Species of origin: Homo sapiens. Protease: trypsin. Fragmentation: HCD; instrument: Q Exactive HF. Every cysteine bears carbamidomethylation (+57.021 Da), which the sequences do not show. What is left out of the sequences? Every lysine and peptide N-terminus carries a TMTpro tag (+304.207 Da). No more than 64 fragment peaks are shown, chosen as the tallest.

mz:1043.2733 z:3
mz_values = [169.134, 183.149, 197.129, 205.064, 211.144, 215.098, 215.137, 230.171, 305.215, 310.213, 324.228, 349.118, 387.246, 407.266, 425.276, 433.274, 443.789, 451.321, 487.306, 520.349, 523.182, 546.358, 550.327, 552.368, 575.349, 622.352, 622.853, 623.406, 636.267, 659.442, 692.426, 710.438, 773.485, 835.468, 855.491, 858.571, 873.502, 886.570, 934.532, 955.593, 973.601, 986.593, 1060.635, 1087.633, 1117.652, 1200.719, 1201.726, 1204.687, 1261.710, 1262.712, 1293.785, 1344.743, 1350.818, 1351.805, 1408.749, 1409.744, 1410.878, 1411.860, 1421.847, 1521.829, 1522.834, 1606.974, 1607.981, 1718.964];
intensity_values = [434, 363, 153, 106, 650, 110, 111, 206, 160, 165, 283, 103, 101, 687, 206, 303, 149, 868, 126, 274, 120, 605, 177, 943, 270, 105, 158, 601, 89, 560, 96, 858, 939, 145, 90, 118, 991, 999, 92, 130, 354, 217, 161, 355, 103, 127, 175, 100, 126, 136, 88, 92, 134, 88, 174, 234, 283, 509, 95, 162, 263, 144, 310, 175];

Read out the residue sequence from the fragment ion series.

At charge 3+, a precursor m/z of 1043.2733 gives a neutral mass of 3126.798 Da.

y series, read from the C-terminus, beginning at water plus a proton (19.018):
y1 451.321: +432.303 = K(+304.21)
y2 552.368: +101.047 = T
y3 623.406: +71.038 = A
y4 710.438: +87.032 = S
y5 873.502: +163.064 = Y
y6 986.593: +113.091 = L/I
y7 1087.633: +101.040 = T
y8 1200.719: +113.086 = L/I
y(n) 1606.974: +406.255 = a gap, not read here
Delta mass, final y ion to intact peptide (MH+): 1520.83 = a gap, not read here

b ladder, read from the N-terminal end, beginning with a proton (1.007):
b(n) 433.274: +432.267 = perhaps Q, or A + G, after taking off the terminal +304.21 (order unknown)
b(n) 546.358: +113.084 = L/I
b(n) 659.442: +113.084 = L/I
b(n) 773.485: +114.043 = N
b(n) 886.570: +113.085 = L/I
b(n) 973.601: +87.031 = S
b(n) 1060.635: +87.034 = S
b(n) 1117.652: +57.017 = G
b(n) 1204.687: +87.035 = S
b(n) 1261.710: +57.023 = G
b(n) 1408.749: +147.039 = M(+15.99)
b(n) 1521.829: +113.080 = L/I

Partial sequence: <gap 432.267>LLNLSSGSGM[Oxidation]L<gap 406.255>LTLYSATK. Mass does not tell L from I, so L stands for either.

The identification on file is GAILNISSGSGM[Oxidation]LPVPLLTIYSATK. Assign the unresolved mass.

The gap of 432.267 is [TMTpro]-GA, calculated 432.266.
The gap of 406.255 is PVPL, calculated 406.258.
Whole peptide: calculated 3126.786 Da, measured 3126.798.

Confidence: high, 99%
Assigned peaks:
y1 +K: 451.321
y2 +T: 552.368
y3 +A: 623.406
y4 +S: 710.438
y5 +Y: 873.502
y6 +I: 986.593
y7 +T: 1087.633
y8 +L: 1200.719
y12: 1606.974
b2 +GA: 433.274
b3 +I: 546.358
b4 +L: 659.442
b5 +N: 773.485
b6 +I: 886.570
b7 +S: 973.601
b8 +S: 1060.635
b9 +G: 1117.652
b10 +S: 1204.687
b11 +G: 1261.710
b12 +M[Oxidation]: 1408.749
b13 +L: 1521.829
y4-H2O: 692.426
y5-H2O: 855.491
b7-H2O: 955.593
b12-CH4SO: 1344.743
a6: 858.571
internal PV-CO: 169.134
internal LP-CO: 183.149
internal PV: 197.129
internal GM[Oxidation]: 205.064
internal LP: 211.144
internal LT: 215.137
internal LPV: 310.213
internal PLL: 324.228
internal GSGM[Oxidation]: 349.118
internal LPVP: 407.266
internal PLLT: 425.276
internal PVPLL: 520.349
whole tag: 305.215
y8 13C: 1201.726
b11 13C: 1262.712
b12 13C: 1409.744
b13 13C: 1522.834